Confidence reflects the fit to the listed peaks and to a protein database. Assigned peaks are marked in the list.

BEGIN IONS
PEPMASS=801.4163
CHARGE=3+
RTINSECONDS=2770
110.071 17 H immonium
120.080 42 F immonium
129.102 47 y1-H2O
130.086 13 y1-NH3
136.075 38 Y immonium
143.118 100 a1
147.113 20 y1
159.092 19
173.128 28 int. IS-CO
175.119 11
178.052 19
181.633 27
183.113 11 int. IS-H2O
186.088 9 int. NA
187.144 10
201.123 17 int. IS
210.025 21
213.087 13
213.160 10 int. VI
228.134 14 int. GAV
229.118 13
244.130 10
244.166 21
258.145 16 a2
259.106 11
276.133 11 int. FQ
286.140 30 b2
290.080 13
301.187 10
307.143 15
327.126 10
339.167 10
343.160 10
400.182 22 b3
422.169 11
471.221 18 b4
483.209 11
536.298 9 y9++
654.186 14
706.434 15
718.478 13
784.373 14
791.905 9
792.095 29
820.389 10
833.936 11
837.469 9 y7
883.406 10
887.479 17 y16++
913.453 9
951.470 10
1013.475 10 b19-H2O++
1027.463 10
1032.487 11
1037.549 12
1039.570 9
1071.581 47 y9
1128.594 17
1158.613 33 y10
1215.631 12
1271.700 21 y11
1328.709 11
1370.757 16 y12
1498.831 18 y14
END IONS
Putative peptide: (+57.02)-LDNASAFQGAVISPHYDSLLVK (confidence 60%) / LD(+57.02)NASAFQGAVISPHYDSLLVK (confidence 15%) / something unlisted (confidence 25%)
The site of the modification is ambiguous.
Precursor neutral mass: 2401.227 Da

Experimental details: organism=Mus musculus. Conditions of this sample: material: keratinocytes; genotype: Cre-inducible TurboID-MAP3K1 transgenic. Proteins were digested with trypsin. The spectra come from Orbitrap Eclipse, and fragmentation was by HCD.